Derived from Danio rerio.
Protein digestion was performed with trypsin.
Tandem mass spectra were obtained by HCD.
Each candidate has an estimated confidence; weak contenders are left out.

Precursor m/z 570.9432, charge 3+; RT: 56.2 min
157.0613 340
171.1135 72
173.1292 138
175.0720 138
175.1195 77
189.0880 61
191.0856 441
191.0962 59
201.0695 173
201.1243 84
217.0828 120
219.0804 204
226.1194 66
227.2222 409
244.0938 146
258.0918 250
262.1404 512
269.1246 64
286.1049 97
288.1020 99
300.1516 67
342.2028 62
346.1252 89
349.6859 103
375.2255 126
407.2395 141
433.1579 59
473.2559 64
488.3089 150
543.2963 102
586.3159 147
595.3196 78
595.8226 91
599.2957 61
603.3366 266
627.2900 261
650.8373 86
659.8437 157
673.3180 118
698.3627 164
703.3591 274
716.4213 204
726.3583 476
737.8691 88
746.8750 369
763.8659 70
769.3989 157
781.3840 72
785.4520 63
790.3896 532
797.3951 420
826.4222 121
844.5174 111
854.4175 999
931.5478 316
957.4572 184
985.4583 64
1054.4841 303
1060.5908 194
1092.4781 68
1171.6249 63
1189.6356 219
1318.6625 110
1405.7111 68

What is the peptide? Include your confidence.
MSSSEEESKIDLLDK (prob. 99%)

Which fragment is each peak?
262.1404 (y2+ +DK), 375.2255 (y3+ +L), 488.3089 (y4+ +L), 603.3366 (y5+ +D), 716.4213 (y6+ +I), 844.5174 (y7+ +K), 931.5478 (y8+ +S), 1060.5908 (y9+ +E), 1189.6356 (y10+ +E), 595.3196 (y10++), 659.8437 (y11++ +E), 1405.7111 (y12+ +S), 703.3591 (y12++), 746.8750 (y13++ +S), 790.3896 (y14++ +S), 219.0804 (b2+ +MS), 586.3159 (y5-NH3+), 1171.6249 (y10-H2O+), 650.8373 (y11-H2O++), 737.8691 (y13-H2O++), 781.3840 (y14-H2O++), 201.0695 (b2-H2O+), 288.1020 (b3-H2O+), 191.0856 (a2+), 157.0613 (internal-SS-H2O), 175.0720 (internal-SS), 189.0880 (internal-SE-CO), 217.0828 (internal-SE), 342.2028 (internal-IDL), 346.1252 (internal-SEE), 433.1579 (internal-SSEE), 595.8226 (y10++ 13C)

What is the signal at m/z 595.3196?
m/z 595.3196 corresponds to y10++, i.e. the last 10 residues (EESKIDLLDK), charge 2+.

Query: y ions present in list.
y2, y3, y4, y5, y6, y7, y8, y9, y10, y11, y12, y13 and y14.

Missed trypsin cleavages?
Missed cleavages: 1; C-terminal to K9.